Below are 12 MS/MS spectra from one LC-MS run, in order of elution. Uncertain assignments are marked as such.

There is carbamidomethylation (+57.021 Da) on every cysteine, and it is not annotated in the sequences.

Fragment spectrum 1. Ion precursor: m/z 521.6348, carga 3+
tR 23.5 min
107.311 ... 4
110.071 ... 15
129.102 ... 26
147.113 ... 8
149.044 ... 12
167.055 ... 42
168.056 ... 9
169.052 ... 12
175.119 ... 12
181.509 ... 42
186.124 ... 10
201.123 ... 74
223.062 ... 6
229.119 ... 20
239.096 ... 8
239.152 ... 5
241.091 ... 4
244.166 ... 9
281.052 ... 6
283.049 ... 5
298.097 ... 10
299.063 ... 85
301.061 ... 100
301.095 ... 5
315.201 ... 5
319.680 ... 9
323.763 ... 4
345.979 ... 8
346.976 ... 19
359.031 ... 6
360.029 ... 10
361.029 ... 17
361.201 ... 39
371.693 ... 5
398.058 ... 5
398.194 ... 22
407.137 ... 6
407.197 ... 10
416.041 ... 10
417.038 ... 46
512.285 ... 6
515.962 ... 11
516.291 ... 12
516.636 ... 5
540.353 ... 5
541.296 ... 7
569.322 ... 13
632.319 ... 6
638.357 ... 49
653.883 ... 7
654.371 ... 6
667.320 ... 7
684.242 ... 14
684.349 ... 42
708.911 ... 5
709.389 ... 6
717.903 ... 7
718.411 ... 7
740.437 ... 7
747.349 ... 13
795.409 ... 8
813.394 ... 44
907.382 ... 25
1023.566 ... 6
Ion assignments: y_1 (147.113), y_2 (244.166), y_3 (315.201), y_5 (541.296), y_6 (638.357), y_6(2+) (319.680), y_10 (1023.566), y_10(2+) (512.285), y_13(2+) (653.883), y_14(2+) (717.903), b_5 (540.353), b_7 (740.437), y_1-H2O (129.102), y_14-NH3(2+) (709.389), b_2-H2O (239.152), precursor-NH3(3+) (515.962), y_14(2+) iso1 (718.411)
Peptide matches:
1. KQLAVAEGKPPEAPK: 0.90
Error: -0.1 ppm; Order taken from the database: L3-V5, A6-E7, G8-K9, P11-E12

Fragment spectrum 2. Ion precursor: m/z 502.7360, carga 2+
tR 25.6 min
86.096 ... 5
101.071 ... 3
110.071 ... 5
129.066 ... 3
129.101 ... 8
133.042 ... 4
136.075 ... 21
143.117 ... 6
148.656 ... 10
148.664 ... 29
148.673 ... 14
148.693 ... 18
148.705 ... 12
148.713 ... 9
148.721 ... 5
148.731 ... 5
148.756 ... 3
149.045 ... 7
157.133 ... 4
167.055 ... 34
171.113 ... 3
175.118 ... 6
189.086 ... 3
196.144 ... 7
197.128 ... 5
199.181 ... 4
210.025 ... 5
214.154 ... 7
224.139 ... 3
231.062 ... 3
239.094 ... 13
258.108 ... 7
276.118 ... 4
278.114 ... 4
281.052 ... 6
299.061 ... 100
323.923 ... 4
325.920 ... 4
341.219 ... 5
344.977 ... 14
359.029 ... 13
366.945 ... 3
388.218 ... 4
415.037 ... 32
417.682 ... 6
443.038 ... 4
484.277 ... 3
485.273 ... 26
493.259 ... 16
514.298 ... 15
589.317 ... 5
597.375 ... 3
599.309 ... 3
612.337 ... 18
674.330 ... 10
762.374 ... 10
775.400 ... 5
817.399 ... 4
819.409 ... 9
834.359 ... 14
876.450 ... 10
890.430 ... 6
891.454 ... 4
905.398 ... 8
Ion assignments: y_1 (175.118), y_4 (514.298), y_5 (674.330), y_6 (834.359), y_6(2+) (417.682), y_7 (905.398), b_2 (171.113), a_2 (143.117), imm(L/I) (86.096), imm(C(cam)) (133.042)
Peptide matches:
1. VACCPLER: 0.90
Error: -0.5 ppm; Order taken from the database: P5-E7
Looks chimeric with: DDYPSSPPK, 2+, precursor 503.23. Ions: b_2 (231.062), y_3 (341.219), y_6 (612.337), y_7 (775.400), y_8 (890.430)

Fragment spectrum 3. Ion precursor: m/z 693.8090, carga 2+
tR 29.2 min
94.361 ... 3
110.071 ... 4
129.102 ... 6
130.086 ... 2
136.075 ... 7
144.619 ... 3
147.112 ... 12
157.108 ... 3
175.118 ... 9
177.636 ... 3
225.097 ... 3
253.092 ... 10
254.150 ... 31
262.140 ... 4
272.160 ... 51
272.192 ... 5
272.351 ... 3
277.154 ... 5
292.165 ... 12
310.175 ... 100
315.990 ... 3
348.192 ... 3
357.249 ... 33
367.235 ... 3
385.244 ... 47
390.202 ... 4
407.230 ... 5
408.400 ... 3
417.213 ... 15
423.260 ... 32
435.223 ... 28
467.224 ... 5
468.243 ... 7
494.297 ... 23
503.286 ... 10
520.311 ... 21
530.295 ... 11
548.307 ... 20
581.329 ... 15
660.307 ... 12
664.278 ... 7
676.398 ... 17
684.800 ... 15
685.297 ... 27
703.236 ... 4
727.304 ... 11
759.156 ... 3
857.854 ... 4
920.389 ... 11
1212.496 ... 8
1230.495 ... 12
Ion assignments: y_1 (175.118), y_3 (467.224), y_5 (727.304), y_9 (1230.495), b_5 (660.307), b_7 (920.389), b_9 (1212.496), y_1-H2O (157.108), precursor-H2O(2+) (684.800), precursor-NH3(2+) (685.297), imm(Y) (136.075)
Peptide matches:
1. RPYQDMEYER: 0.90
Error: +0.0 ppm; Order taken from the database: P2-D5, M6-E7, Y8-E9

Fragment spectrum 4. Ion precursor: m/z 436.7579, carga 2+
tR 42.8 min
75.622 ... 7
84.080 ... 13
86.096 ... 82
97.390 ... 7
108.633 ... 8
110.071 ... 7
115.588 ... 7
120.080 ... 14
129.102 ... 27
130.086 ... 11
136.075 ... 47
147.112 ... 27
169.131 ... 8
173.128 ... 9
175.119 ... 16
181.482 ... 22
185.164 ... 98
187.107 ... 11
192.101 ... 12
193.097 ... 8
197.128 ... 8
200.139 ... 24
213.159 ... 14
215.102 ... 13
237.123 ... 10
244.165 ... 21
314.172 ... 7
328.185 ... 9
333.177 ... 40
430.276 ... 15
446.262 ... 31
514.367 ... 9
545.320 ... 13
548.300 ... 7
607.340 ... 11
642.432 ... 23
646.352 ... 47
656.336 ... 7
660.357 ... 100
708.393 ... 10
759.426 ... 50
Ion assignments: y_1 (147.112), y_3 (333.177), y_4 (446.262), y_5 (545.320), y_6 (660.357), y_7 (759.426), b_2 (213.159), b_3 (328.185), y_1-H2O (129.102), y_1-NH3 (130.086), b_7-H2O (708.393), a_2 (185.164), int(VD-CO) (187.107), int(VD) (215.102), int(VDV) (314.172), imm(K-NH3) (84.080), imm(L/I) (86.096)
Peptide matches:
1. IVDVIGEK: 0.99
Error: -0.3 ppm; Order taken from the database: G6-E7

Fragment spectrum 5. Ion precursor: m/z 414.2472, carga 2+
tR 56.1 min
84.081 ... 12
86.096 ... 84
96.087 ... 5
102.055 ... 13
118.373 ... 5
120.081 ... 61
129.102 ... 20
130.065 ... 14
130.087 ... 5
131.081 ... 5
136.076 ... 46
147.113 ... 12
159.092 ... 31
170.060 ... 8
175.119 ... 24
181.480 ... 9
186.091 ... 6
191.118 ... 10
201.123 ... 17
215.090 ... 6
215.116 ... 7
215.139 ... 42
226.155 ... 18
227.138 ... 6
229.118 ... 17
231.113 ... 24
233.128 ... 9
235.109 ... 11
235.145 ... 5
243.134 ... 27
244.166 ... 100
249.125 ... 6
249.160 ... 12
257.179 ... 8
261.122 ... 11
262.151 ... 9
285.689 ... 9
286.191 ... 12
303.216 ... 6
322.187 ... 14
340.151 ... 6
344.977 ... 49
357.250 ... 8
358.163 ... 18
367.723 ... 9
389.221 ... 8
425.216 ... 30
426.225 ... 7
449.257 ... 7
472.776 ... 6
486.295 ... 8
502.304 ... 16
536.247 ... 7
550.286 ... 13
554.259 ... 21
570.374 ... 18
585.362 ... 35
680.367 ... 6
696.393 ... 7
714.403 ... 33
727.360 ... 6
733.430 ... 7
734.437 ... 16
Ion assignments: y_1 (147.113), y_2 (244.166), y_3 (357.250), y_4 (486.295), y_5 (585.362), y_6 (714.403), b_2 (243.134), y_1-H2O (129.102), y_1-NH3 (130.087), y_2-H2O (226.155), y_2-NH3 (227.138), y_6-H2O (696.393), a_2 (215.139), int(EVE-H2O) (340.151), int(EVE) (358.163), imm(K-NH3) (84.081), imm(L/I) (86.096), imm(E) (102.055)
Peptide matches:
1. IEVEIPK: 0.99
Error: -0.2 ppm; Order taken from the database: none

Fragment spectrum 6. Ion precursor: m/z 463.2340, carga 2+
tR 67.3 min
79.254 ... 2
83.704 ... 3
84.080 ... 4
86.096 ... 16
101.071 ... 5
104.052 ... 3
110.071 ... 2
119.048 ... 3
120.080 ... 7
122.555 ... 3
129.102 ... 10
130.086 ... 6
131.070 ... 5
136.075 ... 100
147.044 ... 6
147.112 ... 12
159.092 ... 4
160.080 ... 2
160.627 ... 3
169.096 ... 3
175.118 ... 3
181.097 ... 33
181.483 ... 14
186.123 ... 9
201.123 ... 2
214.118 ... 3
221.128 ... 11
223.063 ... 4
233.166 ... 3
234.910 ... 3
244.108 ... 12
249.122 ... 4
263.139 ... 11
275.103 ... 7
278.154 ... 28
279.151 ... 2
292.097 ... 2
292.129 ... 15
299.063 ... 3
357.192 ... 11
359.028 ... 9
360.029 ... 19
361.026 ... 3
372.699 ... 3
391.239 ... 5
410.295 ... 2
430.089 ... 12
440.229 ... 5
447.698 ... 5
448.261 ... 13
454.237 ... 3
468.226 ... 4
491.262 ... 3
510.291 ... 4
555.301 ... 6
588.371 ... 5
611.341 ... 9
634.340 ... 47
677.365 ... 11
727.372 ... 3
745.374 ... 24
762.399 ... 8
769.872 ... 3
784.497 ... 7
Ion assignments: y_1 (147.112), y_2 (278.154), y_3 (391.239), y_4 (448.261), y_5 (634.340), y_6 (762.399), b_2 (292.129), y_1-H2O (129.102), y_1-NH3 (130.086), y_6-NH3 (745.374), b_2-NH3 (275.103), int(WG) (244.108), int(WGI) (357.192), imm(K-NH3) (84.080), imm(L/I) (86.096), imm(Q) (101.071), imm(M) (104.052), imm(Y) (136.075), imm(W) (159.092)
Peptide matches:
1. YQWGIMK: 0.99
Error: +0.7 ppm; Order taken from the database: none

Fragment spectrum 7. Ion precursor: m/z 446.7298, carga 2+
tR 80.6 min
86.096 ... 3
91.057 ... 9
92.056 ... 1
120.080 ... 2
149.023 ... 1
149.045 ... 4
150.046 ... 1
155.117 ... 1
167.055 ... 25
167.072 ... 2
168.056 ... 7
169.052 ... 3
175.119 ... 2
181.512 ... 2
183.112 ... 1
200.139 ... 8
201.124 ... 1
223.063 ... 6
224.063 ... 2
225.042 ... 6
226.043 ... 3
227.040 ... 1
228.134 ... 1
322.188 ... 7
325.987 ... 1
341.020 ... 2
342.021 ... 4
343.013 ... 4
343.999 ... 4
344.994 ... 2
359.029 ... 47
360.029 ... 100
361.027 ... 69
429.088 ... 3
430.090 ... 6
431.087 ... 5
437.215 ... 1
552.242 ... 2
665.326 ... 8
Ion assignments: y_1 (175.119), y_2 (322.188), y_3 (437.215), y_4 (552.242), y_5 (665.326), b_2 (228.134), a_2 (200.139), imm(L/I) (86.096), imm(F) (120.080)
Peptide matches:
1. NILDDFR: 0.90
Error: +0.0 ppm; Order taken from the database: N1-I2

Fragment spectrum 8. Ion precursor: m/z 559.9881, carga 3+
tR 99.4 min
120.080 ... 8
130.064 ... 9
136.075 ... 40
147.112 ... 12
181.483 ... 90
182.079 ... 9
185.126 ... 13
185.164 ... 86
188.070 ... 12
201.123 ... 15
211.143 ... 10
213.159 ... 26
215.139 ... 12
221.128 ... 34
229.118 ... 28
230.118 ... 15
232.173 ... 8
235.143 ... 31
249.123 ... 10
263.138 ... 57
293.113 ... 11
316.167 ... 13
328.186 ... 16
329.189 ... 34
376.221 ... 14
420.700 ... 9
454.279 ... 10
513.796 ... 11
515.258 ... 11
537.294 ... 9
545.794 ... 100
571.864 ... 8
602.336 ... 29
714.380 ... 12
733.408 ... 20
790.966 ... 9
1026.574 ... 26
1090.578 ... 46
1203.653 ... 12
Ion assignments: y_1 (147.112), y_6 (733.408), y_9 (1090.578), y_9(2+) (545.794), y_10 (1203.653), y_10(2+) (602.336), b_2 (213.159), b_3 (376.221), y_9-CH4SO (1026.574), y_9-CH4SO(2+) (513.796), a_2 (185.164), int(LP) (211.143), int(LT) (215.139), int(YV-CO) (235.143), int(YV) (263.138), imm(Y) (136.075)
Peptide matches:
1. VIYVLPM[Oxidation]LTIKEDK: 0.90
Error: +0.1 ppm; Order taken from the database: V1-I2, P6-L8, T9-D13

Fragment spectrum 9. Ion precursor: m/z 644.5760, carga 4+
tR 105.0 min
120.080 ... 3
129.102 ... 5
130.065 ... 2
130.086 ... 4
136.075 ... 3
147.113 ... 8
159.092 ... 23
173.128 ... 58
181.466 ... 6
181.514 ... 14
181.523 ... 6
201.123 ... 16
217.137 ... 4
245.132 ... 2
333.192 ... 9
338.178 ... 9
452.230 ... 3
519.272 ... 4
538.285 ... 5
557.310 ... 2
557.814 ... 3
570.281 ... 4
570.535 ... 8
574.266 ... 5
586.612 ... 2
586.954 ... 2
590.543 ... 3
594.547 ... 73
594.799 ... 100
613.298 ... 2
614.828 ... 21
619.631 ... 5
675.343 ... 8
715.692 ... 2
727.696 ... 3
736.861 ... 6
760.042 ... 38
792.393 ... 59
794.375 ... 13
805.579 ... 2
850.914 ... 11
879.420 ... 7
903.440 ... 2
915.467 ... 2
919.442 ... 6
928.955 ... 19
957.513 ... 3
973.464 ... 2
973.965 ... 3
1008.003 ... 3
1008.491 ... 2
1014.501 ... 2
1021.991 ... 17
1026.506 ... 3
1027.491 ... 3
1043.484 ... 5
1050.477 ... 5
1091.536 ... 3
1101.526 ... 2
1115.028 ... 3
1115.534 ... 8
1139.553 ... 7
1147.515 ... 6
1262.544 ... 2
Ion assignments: y_1 (147.113), y_2 (333.192), y_3 (519.272), y_7 (957.513), y_8(2+) (557.310), y_9(2+) (614.828), y_11(2+) (736.861), y_12(2+) (794.375), y_13(2+) (850.914), y_14(2+) (919.442), y_14(3+) (613.298), y_16(2+) (1026.506), y_17(3+) (727.696), y_18(2+) (1139.553), y_18(3+) (760.042), y_18(4+) (570.281), y_19(3+) (792.393), y_19(4+) (594.547), b_2 (201.123), y_1-H2O (129.102), y_1-NH3 (130.086), a_2 (173.128), int(PPETL) (538.285), int(PPETLH) (675.343), imm(W) (159.092), y_18(4+) iso1 (570.535), y_19(4+) iso1 (594.799)
Peptide matches:
1. TVPPETLHIDEDDRPELVWWK: 0.99
Error: -0.2 ppm; Order taken from the database: T1-V2, T6-L7, E11-D12, P15-V18

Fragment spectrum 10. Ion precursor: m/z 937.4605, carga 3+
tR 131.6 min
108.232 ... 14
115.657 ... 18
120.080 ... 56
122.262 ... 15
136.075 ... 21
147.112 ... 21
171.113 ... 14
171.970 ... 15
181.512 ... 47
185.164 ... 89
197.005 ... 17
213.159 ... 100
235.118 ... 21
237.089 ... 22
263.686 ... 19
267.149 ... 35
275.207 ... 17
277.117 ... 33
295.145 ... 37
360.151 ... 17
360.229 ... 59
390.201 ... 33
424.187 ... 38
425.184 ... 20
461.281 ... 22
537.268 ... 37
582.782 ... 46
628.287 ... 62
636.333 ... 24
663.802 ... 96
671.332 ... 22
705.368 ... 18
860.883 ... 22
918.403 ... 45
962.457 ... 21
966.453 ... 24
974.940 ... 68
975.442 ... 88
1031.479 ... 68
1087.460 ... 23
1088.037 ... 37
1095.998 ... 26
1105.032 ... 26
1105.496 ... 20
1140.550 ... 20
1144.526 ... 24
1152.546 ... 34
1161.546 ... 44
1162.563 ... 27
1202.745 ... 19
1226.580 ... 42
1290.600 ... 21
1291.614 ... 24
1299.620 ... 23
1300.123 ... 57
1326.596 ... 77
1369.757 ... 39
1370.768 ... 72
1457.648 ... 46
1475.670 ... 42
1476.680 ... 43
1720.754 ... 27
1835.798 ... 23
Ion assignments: y_1 (147.112), y_2 (275.207), y_3 (461.281), y_5 (705.368), y_7 (962.457), y_9 (1161.546), y_12 (1475.670), y_14 (1720.754), y_14(2+) (860.883), y_15 (1835.798), y_15(2+) (918.403), y_16(2+) (974.940), y_17(2+) (1031.479), y_18(2+) (1088.037), y_19(2+) (1152.546), y_21(2+) (1299.620), b_2 (213.159), b_3 (360.229), b_5 (636.333), y_9-NH3 (1144.526), y_12-H2O (1457.648), y_21-H2O(2+) (1290.600), a_2 (185.164), int(FF-CO) (267.149), int(FE) (277.117), int(FF) (295.145), int(FEL) (390.201), int(FFE) (424.187), int(IFFE) (537.268), imm(F) (120.080), y_16(2+) iso1 (975.442), y_21(2+) iso1 (1300.123), y_12 iso1 (1476.680)
Peptide matches:
1. VIFFELILDNMGEQAQEQEDWKK: 0.99
Error: -1.3 ppm; Order taken from the database: V1-I2, N10-M11, G12-Q14, A15-Q16, E17-Q18, E19-D20

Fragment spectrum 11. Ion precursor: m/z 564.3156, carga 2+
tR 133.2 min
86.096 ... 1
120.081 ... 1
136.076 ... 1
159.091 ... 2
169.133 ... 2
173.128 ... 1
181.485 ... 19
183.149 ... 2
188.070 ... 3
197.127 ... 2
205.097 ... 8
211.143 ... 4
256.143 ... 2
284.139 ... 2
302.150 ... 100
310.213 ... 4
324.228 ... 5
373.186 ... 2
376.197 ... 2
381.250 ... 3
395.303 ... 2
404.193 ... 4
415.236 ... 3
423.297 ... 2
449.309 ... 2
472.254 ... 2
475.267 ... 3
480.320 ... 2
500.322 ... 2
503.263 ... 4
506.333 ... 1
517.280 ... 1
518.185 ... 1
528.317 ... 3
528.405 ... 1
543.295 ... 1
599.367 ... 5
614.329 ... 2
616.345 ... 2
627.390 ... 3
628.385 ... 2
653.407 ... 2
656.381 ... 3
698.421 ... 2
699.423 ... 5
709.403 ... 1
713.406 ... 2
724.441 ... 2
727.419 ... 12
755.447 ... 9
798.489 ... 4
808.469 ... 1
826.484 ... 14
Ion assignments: y_6 (616.345), y_7 (713.406), y_8 (826.484), b_3 (302.150), b_4 (415.236), y_8-H2O (808.469), b_3-H2O (284.139), int(LP-CO) (183.149), int(LP) (211.143), int(VLP) (310.213), int(AVLP) (381.250), imm(L/I) (86.096)
Peptide matches:
1. MAVLPGLSSPR: 0.75

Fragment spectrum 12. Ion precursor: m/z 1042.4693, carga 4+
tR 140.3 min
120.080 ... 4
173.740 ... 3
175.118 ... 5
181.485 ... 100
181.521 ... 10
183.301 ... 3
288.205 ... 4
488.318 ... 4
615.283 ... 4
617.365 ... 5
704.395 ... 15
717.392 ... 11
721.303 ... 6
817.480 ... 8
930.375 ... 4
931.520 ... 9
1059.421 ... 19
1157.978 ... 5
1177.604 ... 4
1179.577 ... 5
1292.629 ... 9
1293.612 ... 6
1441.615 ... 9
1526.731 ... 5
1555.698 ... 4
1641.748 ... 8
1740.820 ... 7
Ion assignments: y_1 (175.118), y_2 (288.205), y_4 (488.318), y_5 (617.365), y_6 (704.395), y_7 (817.480), y_8 (931.520), y_10 (1177.604), y_11 (1292.629), y_13 (1526.731), y_14 (1641.748), y_15 (1740.820), b_9 (930.375), b_10 (1059.421), b_14 (1441.615), b_14(2+) (721.303), imm(F) (120.080)
Peptide matches:
1. SRDNGPDGMEPEGVIESNWNEIVDSFDDMNLSESLLR: 0.90
Error: +0.0 ppm; Order taken from the database: S1-M9, P11-V14, I15-I22, S25-F26, D28-M29, S34-L35

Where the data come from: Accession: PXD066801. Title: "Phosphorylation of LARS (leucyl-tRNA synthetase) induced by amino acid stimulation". Species: Homo sapiens. The study asks which post-translational modifications leucyl-tRNA synthetase (LARS) acquires when cells are stimulated with amino acids, linked to its lysosomal, mTORC1-activating role. FLAG-tagged LARS expressed in HEK293T cells was affinity-purified after 24 h amino acid starvation or after 1 h amino acid restimulation, and the LARS gel band was analysed for phosphorylation. Sample details: strain: HEK293T; material: cells; genotype: overexpression of FLAG-tagged LARS; extract: anti-FLAG affinity purification, in-gel digest of LARS band. The protease here was trypsin. Instrument of acquisition: Orbitrap Eclipse.